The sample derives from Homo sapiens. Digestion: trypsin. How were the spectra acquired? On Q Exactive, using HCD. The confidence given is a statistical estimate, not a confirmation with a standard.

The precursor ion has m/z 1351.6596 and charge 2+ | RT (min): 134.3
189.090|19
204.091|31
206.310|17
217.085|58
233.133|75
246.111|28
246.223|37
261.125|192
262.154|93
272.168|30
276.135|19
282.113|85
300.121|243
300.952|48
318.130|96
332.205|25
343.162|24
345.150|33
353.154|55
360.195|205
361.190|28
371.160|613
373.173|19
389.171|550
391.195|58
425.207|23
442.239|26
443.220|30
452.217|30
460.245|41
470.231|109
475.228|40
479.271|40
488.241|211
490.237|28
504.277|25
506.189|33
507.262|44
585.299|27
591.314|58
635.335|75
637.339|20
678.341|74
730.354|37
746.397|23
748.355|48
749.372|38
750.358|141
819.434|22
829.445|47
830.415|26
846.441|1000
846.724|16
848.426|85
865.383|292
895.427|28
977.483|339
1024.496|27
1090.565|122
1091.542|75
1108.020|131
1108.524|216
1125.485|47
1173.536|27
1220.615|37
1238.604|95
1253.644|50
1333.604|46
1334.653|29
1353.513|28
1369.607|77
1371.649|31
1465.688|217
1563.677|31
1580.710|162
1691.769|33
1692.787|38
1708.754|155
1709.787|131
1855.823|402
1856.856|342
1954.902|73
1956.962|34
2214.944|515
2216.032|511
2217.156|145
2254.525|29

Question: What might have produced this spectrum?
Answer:
* DTTAVPYVFQDDPYLMPASSLESR (0.99)

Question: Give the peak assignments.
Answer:
* 189.090 = a2
* 217.085 = b2
* 246.111 = ASS internal
* 261.125 = PY internal
* 262.154 = y2
* 276.135 = FQ internal
* 300.121 = b3-H2O
* 318.130 = b3
* 343.162 = PASS internal
* 360.195 = VPY internal
* 371.160 = b4-H2O
* 389.171 = b4
* 391.195 = y3
* 460.245 = a5
* 470.231 = b5-H2O
* 488.241 = b5
* 504.277 = y4
* 506.189 = FQDD internal
* 507.262 = PYVF internal
* 585.299 = b6
* 591.314 = y5
* 678.341 = y6
* 730.354 = b7-H2O
* 748.355 = b7
* 749.372 = y7
* 846.441 = y8
* 977.483 = y9
* 1090.565 = y10
* 1108.020 = y19++
* 1108.524 = y19++ isotope
* 1253.644 = y11
* 1465.688 = y13
* 1563.677 = y14-NH3
* 1580.710 = y14
* 1691.769 = y15-NH3
* 1708.754 = y15
* 1855.823 = y16
* 1856.856 = b16
* 1954.902 = y17

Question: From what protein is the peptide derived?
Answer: Small ribosomal subunit protein mS39 (PTCD3, Q96EY7), residues 81 to 104.

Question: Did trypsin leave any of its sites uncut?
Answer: Missed cleavages: none.

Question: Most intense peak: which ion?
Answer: Identity of m/z 846.441: y8 - the last 8 residues (PASSLESR), charge 1+.